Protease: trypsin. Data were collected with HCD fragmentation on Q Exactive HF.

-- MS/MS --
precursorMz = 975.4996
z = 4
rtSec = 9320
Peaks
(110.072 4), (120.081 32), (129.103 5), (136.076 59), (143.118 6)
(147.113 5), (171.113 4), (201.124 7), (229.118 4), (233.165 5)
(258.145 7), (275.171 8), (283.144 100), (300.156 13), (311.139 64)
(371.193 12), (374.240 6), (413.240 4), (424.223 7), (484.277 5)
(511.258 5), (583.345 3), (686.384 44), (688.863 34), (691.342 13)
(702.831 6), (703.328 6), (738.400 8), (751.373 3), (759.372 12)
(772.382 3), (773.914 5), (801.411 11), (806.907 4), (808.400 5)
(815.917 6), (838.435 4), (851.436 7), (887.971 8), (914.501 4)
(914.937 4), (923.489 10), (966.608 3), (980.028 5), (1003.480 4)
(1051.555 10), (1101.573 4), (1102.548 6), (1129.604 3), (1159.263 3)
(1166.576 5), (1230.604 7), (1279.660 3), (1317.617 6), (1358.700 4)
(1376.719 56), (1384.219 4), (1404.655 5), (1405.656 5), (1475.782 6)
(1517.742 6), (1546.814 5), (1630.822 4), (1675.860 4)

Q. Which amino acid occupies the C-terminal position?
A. K (lysine).

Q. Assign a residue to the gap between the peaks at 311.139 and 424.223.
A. The spacing comes out at 113.084. That corresponds to leucine or isoleucine (L/I), residue mass 113.084.

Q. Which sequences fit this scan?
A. YFLSSGFAFLHANSVADIIAVEAVPLDHIDPSQVQK [0.90]

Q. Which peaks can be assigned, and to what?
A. 147.113 y1 | 275.171 y2 | 374.240 y3 | 686.384 y6 | 801.411 y7 | 914.501 y8 | 1051.555 y9 | 1166.576 y10 | 1279.660 y11 | 1376.719 y12 | 688.863 y12²⁺ | 1475.782 y13 | 738.400 y13²⁺ | 1546.814 y14 | 773.914 y14²⁺ | 1675.860 y15 | 838.435 y15²⁺ | 887.971 y16²⁺ | 923.489 y17²⁺ | 980.028 y18²⁺ | 1129.604 y21²⁺ | 1159.263 y33³⁺ | 311.139 b2 | 424.223 b3 | 511.258 b4 | 129.103 y1-H2O | 258.145 y2-NH3 | 1358.700 y12-H2O | 283.144 a2 | 143.118 internal VA-CO | 171.113 internal VA | 201.124 internal LS | 229.118 internal DI | 300.156 internal ADI | 371.193 internal AVEA | 413.240 internal ADII | 691.342 internal PLDHID | 110.072 imm H | 120.081 imm F | 136.076 imm Y

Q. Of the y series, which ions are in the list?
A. y1, y2, y3, y6, y7, y8, y9, y10, y11, y12, y13, y14, y15, y16, y17, y18, y21 and y33.

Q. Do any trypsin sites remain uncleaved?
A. Zero missed sites.

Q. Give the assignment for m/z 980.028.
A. Assignment for m/z 980.028: y18²⁺, i.e. the last 18 residues (IAVEAVPLDHIDPSQVQK), charge 2+.

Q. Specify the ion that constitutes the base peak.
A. The signal at m/z 283.144 corresponds to a2, namely the first 2 residues (YF), charge 1+, minus CO.